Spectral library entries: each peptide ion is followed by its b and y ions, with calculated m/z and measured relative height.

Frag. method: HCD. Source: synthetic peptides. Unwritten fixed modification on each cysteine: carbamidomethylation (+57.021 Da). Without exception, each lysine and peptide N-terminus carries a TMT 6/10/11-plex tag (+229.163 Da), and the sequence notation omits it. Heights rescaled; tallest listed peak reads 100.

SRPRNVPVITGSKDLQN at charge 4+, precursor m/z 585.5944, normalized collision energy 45
133.061: 59.5 = y_1
237.155: 4.1 = b_2²⁺
261.119: 9.5 = y_2
280.838: 17.6 = b_5³⁺
313.861: 12.2 = b_6³⁺
317.202: 6.8 = b_1
346.212: 89.2 = b_7³⁺
363.732: 9.5 = b_4²⁺
379.235: 36.5 = b_8³⁺
416.929: 9.5 = b_9³⁺
420.754: 36.5 = b_5²⁺
450.612: 2.7 = b_10³⁺
469.619: 2.7 = b_11³⁺
470.288: 24.3 = b_6²⁺
473.303: 24.3 = b_2
518.814: 55.4 = b_7²⁺
568.349: 100.0 = b_8²⁺
617.716: 8.1 = b_13³⁺
624.891: 13.5 = b_9²⁺
656.058: 97.3 = b_14³⁺
693.753: 5.4 = b_15³⁺
703.925: 2.7 = b_11²⁺
747.441: 13.5 = b_12²⁺
807.457: 2.7 = y_13²⁺
840.500: 4.1 = b_5
933.520: 2.7 = y_6

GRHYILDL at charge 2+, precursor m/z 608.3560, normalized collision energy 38
132.102: 5.0 = y_1
247.129: 8.0 = y_2
372.211: 33.0 = b_4²⁺
428.753: 40.0 = b_5²⁺
443.293: 9.0 = b_2
485.295: 33.0 = b_6²⁺
542.809: 100.0 = b_7²⁺
580.352: 5.0 = b_3
743.415: 5.0 = b_4
856.499: 6.0 = b_5

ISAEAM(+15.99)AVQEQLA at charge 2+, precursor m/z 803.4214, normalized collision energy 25
203.139: 6.0 = y_2
331.198: 5.0 = y_3
343.254: 5.0 = b_1
430.286: 3.0 = b_2
460.240: 63.0 = y_4
501.323: 5.0 = b_3
588.299: 7.0 = y_5
630.366: 8.0 = b_4
701.403: 8.0 = b_5
758.404: 7.0 = y_7
848.439: 18.0 = b_6
919.476: 38.0 = b_7
1018.544: 100.0 = b_8
1146.603: 31.0 = b_9
1275.645: 15.0 = b_10
1403.704: 5.0 = b_11

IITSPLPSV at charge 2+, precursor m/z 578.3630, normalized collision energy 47
118.086: 4.0 = y_1
205.118: 35.0 = y_2
302.171: 38.0 = y_3
343.254: 100.0 = b_1
456.338: 52.0 = b_2
557.386: 50.0 = b_3
644.418: 55.0 = b_4
741.471: 2.0 = b_5
854.555: 3.0 = b_6

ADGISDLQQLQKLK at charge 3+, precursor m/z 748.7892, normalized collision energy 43
301.207: 36.0 = b_1
376.276: 74.0 = y_1
416.234: 100.0 = b_2
423.812: 8.0 = y_3²⁺
473.256: 60.0 = b_3
487.842: 7.0 = y_4²⁺
489.360: 40.0 = y_2
544.384: 6.0 = y_5²⁺
586.340: 32.0 = b_4
608.413: 4.0 = y_6²⁺
672.442: 2.0 = y_7²⁺
673.372: 13.0 = b_5
728.984: 7.0 = y_8²⁺
788.399: 100.0 = b_6
830.014: 2.0 = y_10²⁺
846.618: 12.0 = y_3
878.504: 3.0 = b_12²⁺
901.483: 18.0 = b_7
915.067: 2.0 = y_12²⁺
935.046: 2.0 = b_13²⁺
974.676: 9.0 = y_4
1029.541: 17.0 = b_8
1087.760: 7.0 = y_5
1157.600: 9.0 = b_9
1215.819: 3.0 = y_6
1270.684: 4.0 = b_10
1398.743: 2.0 = b_11

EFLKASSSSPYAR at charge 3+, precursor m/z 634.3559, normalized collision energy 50
175.119: 100.0 = y_1
246.156: 11.0 = y_2
359.213: 77.0 = b_1
409.219: 4.0 = y_3
488.815: 28.0 = b_4²⁺
506.281: 67.0 = b_2
524.334: 8.0 = b_5²⁺
567.850: 12.0 = b_6²⁺
593.304: 7.0 = y_5
611.366: 11.0 = b_7²⁺
619.365: 30.0 = b_3
654.882: 7.0 = b_8²⁺
698.393: 4.0 = y_11²⁺
767.368: 6.0 = y_7
854.400: 8.0 = y_8
925.437: 13.0 = y_9

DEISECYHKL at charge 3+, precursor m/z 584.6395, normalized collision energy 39
132.102: 1.0 = y_1
313.713: 33.0 = y_3²⁺
345.197: 22.0 = b_1
395.245: 4.0 = y_4²⁺
474.240: 61.0 = b_2
489.360: 100.0 = y_2
583.297: 1.0 = y_7²⁺
587.324: 46.0 = b_3
626.419: 48.0 = y_3
632.279: 3.0 = b_8²⁺
674.356: 38.0 = b_4
789.482: 10.0 = y_4
803.398: 45.0 = b_5
949.513: 4.0 = y_5
963.429: 27.0 = b_6
1126.492: 9.0 = b_7
1165.587: 3.0 = y_7

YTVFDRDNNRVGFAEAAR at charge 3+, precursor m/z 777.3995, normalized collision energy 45
175.119: 100.0 = y_1
246.156: 10.0 = y_2
259.140: 1.0 = y_5²⁺
317.193: 41.0 = y_3
393.234: 36.0 = b_1
446.236: 6.0 = y_4
494.281: 43.0 = b_2
517.273: 11.0 = y_5
545.791: 2.0 = y_10²⁺
563.790: 3.0 = b_7²⁺
593.350: 26.0 = b_3
602.813: 11.0 = y_11²⁺
620.812: 2.0 = b_8²⁺
664.341: 7.0 = y_6
677.833: 3.0 = b_9²⁺
721.363: 34.0 = y_7
738.377: 2.0 = y_13²⁺
740.418: 7.0 = b_4
820.431: 19.0 = y_8
855.445: 15.0 = b_5